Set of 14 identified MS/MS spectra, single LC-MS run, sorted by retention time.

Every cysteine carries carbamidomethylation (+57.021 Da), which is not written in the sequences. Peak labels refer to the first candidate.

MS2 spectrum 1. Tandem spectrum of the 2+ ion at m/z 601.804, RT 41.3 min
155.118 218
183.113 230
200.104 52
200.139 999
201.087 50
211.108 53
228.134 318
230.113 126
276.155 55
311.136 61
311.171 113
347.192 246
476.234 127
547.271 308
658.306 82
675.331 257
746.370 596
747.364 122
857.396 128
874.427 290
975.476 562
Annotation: 276.155 is y2 | 347.192 is y3 | 476.234 is y4 | 675.331 is y6 | 746.370 is y7 | 874.427 is y8 | 200.139 is b2 | 658.306 is y6-NH3 | 857.396 is y8-NH3 | 183.113 is b2-NH3 | 311.171 is b3-H2O | 200.104 is int(QA) | 201.087 is int(EA)
Peptide candidates:
1. AKEQAAQEAEK: 99%
Theoretical neutral mass: 1201.5939 Da
Measured neutral mass: 1201.593 Da
Residues the ladder does not order: A1-K2, A6-Q7, E10-K11

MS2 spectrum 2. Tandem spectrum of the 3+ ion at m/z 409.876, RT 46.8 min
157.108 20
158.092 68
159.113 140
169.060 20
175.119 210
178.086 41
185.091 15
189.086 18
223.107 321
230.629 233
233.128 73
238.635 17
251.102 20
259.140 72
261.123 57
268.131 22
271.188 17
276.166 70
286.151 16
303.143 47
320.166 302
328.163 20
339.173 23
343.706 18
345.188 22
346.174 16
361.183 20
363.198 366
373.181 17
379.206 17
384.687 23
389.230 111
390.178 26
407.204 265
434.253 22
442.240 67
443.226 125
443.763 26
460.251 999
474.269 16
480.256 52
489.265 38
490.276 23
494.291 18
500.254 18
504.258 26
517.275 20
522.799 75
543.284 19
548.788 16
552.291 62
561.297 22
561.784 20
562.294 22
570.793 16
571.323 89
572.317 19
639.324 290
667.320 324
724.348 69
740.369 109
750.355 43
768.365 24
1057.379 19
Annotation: 175.119 is y1 | 276.166 is y2 | 363.198 is y3 | 460.251 is y4 | 230.629 is y4^2 | 561.297 is y5 | 489.265 is y8^2 | 570.793 is y9^2 | 251.102 is b2 | 407.204 is b3 | 504.258 is b4 | 667.320 is b5 | 768.365 is b6 | 384.687 is b6^2 | 157.108 is y1-H2O | 158.092 is y1-NH3 | 259.140 is y2-NH3 | 345.188 is y3-H2O | 346.174 is y3-NH3 | 442.240 is y4-H2O | 443.226 is y4-NH3 | 543.284 is y5-H2O | 480.256 is y8-H2O^2 | 561.784 is y9-H2O^2 | 390.178 is b3-NH3 | 750.355 is b6-H2O | 223.107 is a2 | 379.206 is a3 | 639.324 is a5 | 740.369 is a6 | 185.091 is int(PS) | 189.086 is int(ST) | 233.128 is int(PY-CO) | 261.123 is int(PY)
Peptide candidates:
1. SYRPYTPSTR: 99%
Theoretical neutral mass: 1226.6044 Da
Measured neutral mass: 1226.606 Da
Residues the ladder does not order: none

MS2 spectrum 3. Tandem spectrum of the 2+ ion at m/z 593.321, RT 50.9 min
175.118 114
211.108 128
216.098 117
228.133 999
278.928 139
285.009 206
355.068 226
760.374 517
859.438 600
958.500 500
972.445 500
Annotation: 175.118 is y1 | 760.374 is y7 | 859.438 is y8 | 958.500 is y9 | 228.133 is b2 | 211.108 is b2-NH3
Peptide candidates:
1. VQVVNVNNGSR: 90%
Theoretical neutral mass: 1184.6262 Da
Measured neutral mass: 1184.627 Da
Residues the ladder does not order: V1-Q2, N5-S10

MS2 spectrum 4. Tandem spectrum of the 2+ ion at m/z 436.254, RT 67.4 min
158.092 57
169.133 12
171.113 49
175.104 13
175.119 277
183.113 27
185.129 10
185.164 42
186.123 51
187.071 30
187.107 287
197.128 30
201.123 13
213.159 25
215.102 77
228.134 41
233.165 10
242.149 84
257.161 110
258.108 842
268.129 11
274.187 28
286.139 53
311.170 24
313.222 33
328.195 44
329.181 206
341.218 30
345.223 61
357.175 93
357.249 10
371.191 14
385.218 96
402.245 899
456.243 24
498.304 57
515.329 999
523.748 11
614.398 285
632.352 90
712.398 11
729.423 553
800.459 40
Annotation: 175.119 is y1 | 274.187 is y2 | 345.223 is y3 | 402.245 is y4 | 515.329 is y5 | 614.398 is y6 | 729.423 is y7 | 800.459 is y8 | 258.108 is b3 | 357.175 is b4 | 158.092 is y1-NH3 | 257.161 is y2-NH3 | 328.195 is y3-NH3 | 385.218 is y4-NH3 | 498.304 is y5-NH3 | 712.398 is y7-NH3 | 329.181 is a4 | 171.113 is int(IG) | 185.164 is int(VI-CO) | 187.071 is int(AD) | 187.107 is int(DV-CO) | 213.159 is int(VI) | 215.102 is int(DV) | 228.134 is int(GAV) | 242.149 is int(IGA) | 286.139 is int(ADV) | 341.218 is int(VIGA)
Peptide candidates:
1. AADVIGAVR: 99%
Theoretical neutral mass: 870.4923 Da
Measured neutral mass: 870.493 Da
Residues the ladder does not order: none

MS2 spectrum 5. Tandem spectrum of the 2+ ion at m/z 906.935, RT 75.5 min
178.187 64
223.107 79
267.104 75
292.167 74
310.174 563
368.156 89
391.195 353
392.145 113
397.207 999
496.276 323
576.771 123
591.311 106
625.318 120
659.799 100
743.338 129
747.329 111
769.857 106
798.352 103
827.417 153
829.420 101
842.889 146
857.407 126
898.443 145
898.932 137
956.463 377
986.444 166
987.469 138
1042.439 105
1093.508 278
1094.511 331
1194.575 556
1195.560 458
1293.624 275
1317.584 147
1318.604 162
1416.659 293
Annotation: 310.174 is y2 | 397.207 is y3 | 496.276 is y4 | 625.318 is y5 | 827.417 is y7 | 956.463 is y8 | 1093.508 is y9 | 1194.575 is y10 | 1293.624 is y11 | 842.889 is y14^2 | 391.195 is b3 | 857.407 is b7 | 986.444 is b8 | 1317.584 is b11 | 1416.659 is b12 | 292.167 is y2-H2O | 743.338 is b13-H2O^2 | 829.420 is a7 | 368.156 is int(THE) | 392.145 is int(FDE) | 1094.511 is y9 isotope
Peptide candidates:
1. KFDEVTHETTEVSYK: 99%
Theoretical neutral mass: 1811.8578 Da
Measured neutral mass: 1811.855 Da
Residues the ladder does not order: F2-D3, Y14-K15

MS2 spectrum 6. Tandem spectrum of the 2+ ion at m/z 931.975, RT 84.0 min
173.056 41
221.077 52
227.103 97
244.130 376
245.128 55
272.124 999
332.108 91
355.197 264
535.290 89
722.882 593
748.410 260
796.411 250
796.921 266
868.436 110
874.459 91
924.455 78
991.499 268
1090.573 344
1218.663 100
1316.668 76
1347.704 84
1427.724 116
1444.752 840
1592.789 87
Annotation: 535.290 is y5 | 748.410 is y7 | 991.499 is y9 | 1090.573 is y10 | 1218.663 is y11 | 1347.704 is y12 | 1444.752 is y13 | 722.882 is y13^2 | 796.411 is y14^2 | 874.459 is y16^2 | 173.056 is b2 | 272.124 is b3 | 1427.724 is y13-NH3 | 244.130 is a3 | 227.103 is int(PE) | 245.128 is int(FP) | 355.197 is int(PEK)
Peptide candidates:
1. DGVFPEKVNEGRPYAGK: 99%
Theoretical neutral mass: 1861.9323 Da
Measured neutral mass: 1861.935 Da
Residues the ladder does not order: N9-E10, G11-R12, P13-K17

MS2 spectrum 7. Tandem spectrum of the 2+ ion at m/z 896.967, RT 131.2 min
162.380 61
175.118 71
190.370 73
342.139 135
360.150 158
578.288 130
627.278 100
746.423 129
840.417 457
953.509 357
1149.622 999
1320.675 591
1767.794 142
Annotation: 175.118 is y1 | 578.288 is y6 | 1149.622 is y11 | 1320.675 is y13 | 360.150 is b5 | 840.417 is b10 | 953.509 is b11 | 342.139 is b5-H2O
Peptide candidates:
1. SGASGIGNPVLYVGSTTGR: 90%
Theoretical neutral mass: 1791.9115 Da
Measured neutral mass: 1791.919 Da
Residues the ladder does not order: S1-G5, G7-N8, P9-V10, Y12-V13, G14-G18

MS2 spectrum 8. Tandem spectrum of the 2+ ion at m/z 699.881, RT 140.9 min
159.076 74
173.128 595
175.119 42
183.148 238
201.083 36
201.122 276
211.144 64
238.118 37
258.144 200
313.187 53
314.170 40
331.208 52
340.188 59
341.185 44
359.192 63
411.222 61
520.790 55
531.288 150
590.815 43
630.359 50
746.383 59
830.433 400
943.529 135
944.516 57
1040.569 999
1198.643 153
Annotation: 175.119 is y1 | 331.208 is y3 | 531.288 is y5 | 630.359 is y6 | 830.433 is y8 | 943.529 is y9 | 1040.569 is y10 | 520.790 is y10^2 | 1198.643 is y12 | 201.122 is b2 | 258.144 is b3 | 359.192 is b4 | 590.815 is y12-H2O^2 | 341.185 is b4-H2O | 173.128 is a2 | 159.076 is int(GT) | 183.148 is int(PI-CO) | 211.144 is int(PI) | 314.170 is int(IEA) | 340.188 is int(PIE) | 411.222 is int(PIEA)
Peptide candidates:
1. SLGTPIEAVAEGVR: 99%
Theoretical neutral mass: 1397.7514 Da
Measured neutral mass: 1397.747 Da
Residues the ladder does not order: S1-L2, E7-A8, A10-E11, G12-V13

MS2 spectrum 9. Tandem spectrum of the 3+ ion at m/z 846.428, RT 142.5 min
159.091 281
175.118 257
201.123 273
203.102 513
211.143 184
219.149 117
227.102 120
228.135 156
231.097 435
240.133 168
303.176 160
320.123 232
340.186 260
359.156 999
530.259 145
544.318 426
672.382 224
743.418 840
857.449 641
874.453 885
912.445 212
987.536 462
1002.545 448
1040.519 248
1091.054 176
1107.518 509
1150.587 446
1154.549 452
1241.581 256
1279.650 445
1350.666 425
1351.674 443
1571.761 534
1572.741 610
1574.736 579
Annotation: 175.118 is y1 | 303.176 is y2 | 544.318 is y4 | 672.382 is y5 | 743.418 is y6 | 874.453 is y7 | 987.536 is y8 | 1150.587 is y9 | 1279.650 is y10 | 1350.666 is y11 | 1040.519 is y18^2 | 231.097 is b2 | 359.156 is b3 | 1241.581 is b12-NH3 | 203.102 is a2 | 201.123 is int(LS) | 228.135 is int(QV) | 1351.674 is y11 isotope
Peptide candidates:
1. TEQVSALSDQKAEYLMAQQLQR: 99%
Theoretical neutral mass: 2536.2592 Da
Measured neutral mass: 2536.262 Da
Residues the ladder does not order: T1-E2, S5-K11, Q19-L20

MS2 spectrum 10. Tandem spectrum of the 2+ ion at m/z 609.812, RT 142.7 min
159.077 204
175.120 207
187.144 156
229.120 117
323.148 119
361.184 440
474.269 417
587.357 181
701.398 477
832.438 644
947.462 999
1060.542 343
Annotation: 175.120 is y1 | 361.184 is y3 | 474.269 is y4 | 587.357 is y5 | 701.398 is y6 | 832.438 is y7 | 947.462 is y8 | 1060.542 is y9 | 159.077 is b2 | 229.120 is int(LD)
Peptide candidates:
1. ASLDMNLLGER: 99%
Theoretical neutral mass: 1217.6074 Da
Measured neutral mass: 1217.609 Da
Residues the ladder does not order: A1-S2, G9-E10

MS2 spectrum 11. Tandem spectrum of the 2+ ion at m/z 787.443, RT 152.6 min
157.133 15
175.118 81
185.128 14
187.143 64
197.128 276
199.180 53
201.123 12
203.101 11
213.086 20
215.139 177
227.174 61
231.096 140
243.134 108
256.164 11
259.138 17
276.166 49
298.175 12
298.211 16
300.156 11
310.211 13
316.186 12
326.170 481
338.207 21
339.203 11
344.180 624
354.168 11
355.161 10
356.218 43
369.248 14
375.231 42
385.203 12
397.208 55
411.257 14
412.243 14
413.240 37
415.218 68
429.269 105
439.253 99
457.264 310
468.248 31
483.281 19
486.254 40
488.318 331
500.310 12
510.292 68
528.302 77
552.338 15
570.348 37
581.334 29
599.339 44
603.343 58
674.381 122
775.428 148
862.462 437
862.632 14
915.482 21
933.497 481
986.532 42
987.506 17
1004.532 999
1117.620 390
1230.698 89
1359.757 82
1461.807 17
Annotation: 175.118 is y1 | 276.166 is y2 | 375.231 is y3 | 488.318 is y4 | 603.343 is y5 | 862.462 is y8 | 933.497 is y9 | 1004.532 is y10 | 1117.620 is y11 | 1230.698 is y12 | 1359.757 is y13 | 215.139 is b2 | 344.180 is b3 | 457.264 is b4 | 570.348 is b5 | 259.138 is y2-NH3 | 915.482 is y9-H2O | 986.532 is y10-H2O | 987.506 is y10-NH3 | 197.128 is b2-H2O | 326.170 is b3-H2O | 439.253 is b4-H2O | 552.338 is b5-H2O | 187.143 is a2 | 316.186 is a3 | 429.269 is a4 | 157.133 is int(IA-CO) | 185.128 is int(IA) | 199.180 is int(LI-CO) | 201.123 is int(VT) | 203.101 is int(TE-CO) | 213.086 is int(TE-H2O) | 227.174 is int(LI) | 231.096 is int(TE) | 243.134 is int(EL) | 256.164 is int(IAA) | 298.211 is int(LIA) | 338.207 is int(ELI-H2O) | 356.218 is int(ELI) | 369.248 is int(LIAA) | 415.218 is int(SDLV)
Peptide candidates:
1. ITELIAAATSDLVTR: 99%
Theoretical neutral mass: 1572.8723 Da
Measured neutral mass: 1572.871 Da
Residues the ladder does not order: I1-T2, A8-S10

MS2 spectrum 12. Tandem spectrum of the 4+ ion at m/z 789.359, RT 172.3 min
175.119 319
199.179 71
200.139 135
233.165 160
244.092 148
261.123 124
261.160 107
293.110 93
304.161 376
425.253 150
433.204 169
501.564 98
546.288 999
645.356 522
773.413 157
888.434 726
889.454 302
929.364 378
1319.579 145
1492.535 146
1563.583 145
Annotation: 175.119 is y1 | 304.161 is y2 | 433.204 is y3 | 546.288 is y4 | 645.356 is y5 | 773.413 is y6 | 888.434 is y7 | 929.364 is b7 | 1492.535 is b12 | 1563.583 is b13 | 200.139 is int(AK) | 244.092 is int(DQ) | 293.110 is int(EY)
Peptide candidates:
1. DTDRDYYM[Oxidation]SAEEAKEYGLIDQVIEER: 90%
Theoretical neutral mass: 3153.4085 Da
Measured neutral mass: 3153.407 Da
Residues the ladder does not order: D1-Y7, M8-E12, K14-I19

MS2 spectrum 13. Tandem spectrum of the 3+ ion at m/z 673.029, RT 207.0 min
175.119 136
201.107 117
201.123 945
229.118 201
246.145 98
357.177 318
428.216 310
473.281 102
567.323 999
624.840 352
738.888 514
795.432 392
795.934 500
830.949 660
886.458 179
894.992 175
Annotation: 175.119 is y1 | 473.281 is y4 | 567.323 is y9^2 | 624.840 is y10^2 | 738.888 is y12^2 | 795.432 is y13^2 | 830.949 is y14^2 | 894.992 is y15^2 | 229.118 is b2 | 357.177 is b3 | 428.216 is b4 | 886.458 is y15-NH3^2 | 201.123 is a2 | 795.934 is y13^2 isotope
Peptide candidates:
1. DLQAIIDDLRYEVAQVR: 99%
Theoretical neutral mass: 2016.0640 Da
Measured neutral mass: 2016.065 Da
Residues the ladder does not order: D1-L2, I6-D7, L9-V13, A14-V16

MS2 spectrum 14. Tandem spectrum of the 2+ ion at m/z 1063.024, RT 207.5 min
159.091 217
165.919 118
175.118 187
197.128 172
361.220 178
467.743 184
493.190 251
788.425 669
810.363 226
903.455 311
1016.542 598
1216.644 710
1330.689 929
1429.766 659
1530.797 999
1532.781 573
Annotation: 175.118 is y1 | 361.220 is y3 | 788.425 is y7 | 903.455 is y8 | 1016.542 is y9 | 1216.644 is y11 | 1330.689 is y12 | 1429.766 is y13 | 1530.797 is y14 | 159.091 is Imm-W
Peptide candidates:
1. GMYGWTVNSLIDNALESVR: 99%
Theoretical neutral mass: 2124.0310 Da
Measured neutral mass: 2124.033 Da
Residues the ladder does not order: G1-W5, S9-L10, N13-E16, S17-V18

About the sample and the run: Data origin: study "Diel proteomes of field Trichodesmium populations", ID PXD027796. Sample details: organism: Trichodesmium; material: colonies of mixed morphology; setting: open ocean surface, subtropical Atlantic; extract: SDS protein extract, tryptic digest. Proteins were digested with trypsin. The mass spectrometer used for acquisition was Q Exactive HF.